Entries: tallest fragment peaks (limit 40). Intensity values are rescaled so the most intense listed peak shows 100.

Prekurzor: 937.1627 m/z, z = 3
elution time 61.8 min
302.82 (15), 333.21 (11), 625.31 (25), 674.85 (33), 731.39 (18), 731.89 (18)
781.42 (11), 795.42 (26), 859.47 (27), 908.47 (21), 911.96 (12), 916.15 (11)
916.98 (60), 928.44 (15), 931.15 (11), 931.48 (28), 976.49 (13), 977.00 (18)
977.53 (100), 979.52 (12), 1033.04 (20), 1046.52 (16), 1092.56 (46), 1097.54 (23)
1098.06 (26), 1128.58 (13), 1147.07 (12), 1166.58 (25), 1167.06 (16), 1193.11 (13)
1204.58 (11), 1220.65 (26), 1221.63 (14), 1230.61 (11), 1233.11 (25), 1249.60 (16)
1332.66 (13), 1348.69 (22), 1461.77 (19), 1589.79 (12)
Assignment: (-17.03)-QSLIESSHRVEVLQKDPSSPLYSVK
Estimated probability: 0.90
Mods: cyclisation to pyroglutamate on the N-terminus
Formula: C124H201N33O41
Monoisotopic mass: 2808.4658 Da
Matched intensity: 64%
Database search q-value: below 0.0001
Species: Mus musculus
Observed mass: 2808.466 Da
Marked peaks: 333.21 -> y3, 977.53 -> y9, 1092.56 -> y10, 1220.65 -> y11, 1128.58 -> y20++, 1193.11 -> y21++, 1249.60 -> b11, 625.31 -> b11++, 1348.69 -> b12, 674.85 -> b12++, 1461.77 -> b13, 731.39 -> b13++, 795.42 -> b14++, 859.47 -> b15++, 916.98 -> b16++, 908.47 -> b16-NH3++, 1230.61 -> b22-NH3++, 1221.63 -> a11, 931.15 -> precursor-H2O+++, 931.48 -> precursor-NH3+++, 731.89 -> b13++ 13C

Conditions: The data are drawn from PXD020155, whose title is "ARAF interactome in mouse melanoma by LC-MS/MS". Derived from Mus musculus. The study asks which proteins bind ARAF in NRAS-mutated mouse melanoma cells. Endogenous ARAF was immunoprecipitated from ARAF-only cells (BRAF and CRAF double knockout, 5 replicates) and from control cells with shRNA knockdown of ARAF (4 replicates). The immune complexes were compared by label-free quantitative LC-MS/MS. Conditions of this sample: strain: NRAS-mutated mouse melanoma cells; material: cultured melanoma cells; medium: HAM F-12 with 10% fetal bovine serum; extract: anti-ARAF immunoprecipitation, on-bead tryptic digest. Proteolytic enzyme: trypsin. Precursors were fragmented using HCD; instrument: Q Exactive HF-X.